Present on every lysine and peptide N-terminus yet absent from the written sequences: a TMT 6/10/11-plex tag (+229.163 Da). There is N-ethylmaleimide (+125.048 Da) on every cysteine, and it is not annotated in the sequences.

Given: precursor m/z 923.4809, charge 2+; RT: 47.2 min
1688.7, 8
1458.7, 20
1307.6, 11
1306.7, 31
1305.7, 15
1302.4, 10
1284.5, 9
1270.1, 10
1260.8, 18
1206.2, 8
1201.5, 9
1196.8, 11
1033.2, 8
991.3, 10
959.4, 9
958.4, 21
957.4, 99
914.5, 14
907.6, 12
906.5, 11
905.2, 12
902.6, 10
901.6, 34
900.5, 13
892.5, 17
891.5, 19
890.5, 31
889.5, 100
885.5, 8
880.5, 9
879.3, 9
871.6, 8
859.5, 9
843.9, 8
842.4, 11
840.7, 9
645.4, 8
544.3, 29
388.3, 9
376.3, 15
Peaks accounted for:
376.3 y1
388.3 b2
544.3 y3
645.4 y4
842.4 b5
871.6 y6-H2O
889.5 y6
890.5 y6 M+1
914.5 precursor-H2O(2+)
957.4 b6
958.4 b6 M+1
1201.5 b8
1284.5 b9-H2O
1302.4 b9
1458.7 y10
Peptide candidates:
* SAPCEDPFTPAK [secure, 99%]
Modifications: only the fixed ones
Molecular formula: C77[13C]8H130N16[15N]2O25S
Theoretical neutral mass: 1844.9384 Da
Precursor mass error: +4.8 ppm
Matched intensity: 55%
Bond coverage: 6 of 11
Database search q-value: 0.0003
Precursor neutral mass: 1844.947 Da

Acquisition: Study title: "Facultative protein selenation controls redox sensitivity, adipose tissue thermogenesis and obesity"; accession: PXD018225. Taxonomy: Mus musculus. The digest was prepared with trypsin. The mass spectrometer used was LTQ Orbitrap Velos, with CID as the fragmentation method. Fragment m/z values are accurate only to about 0.5.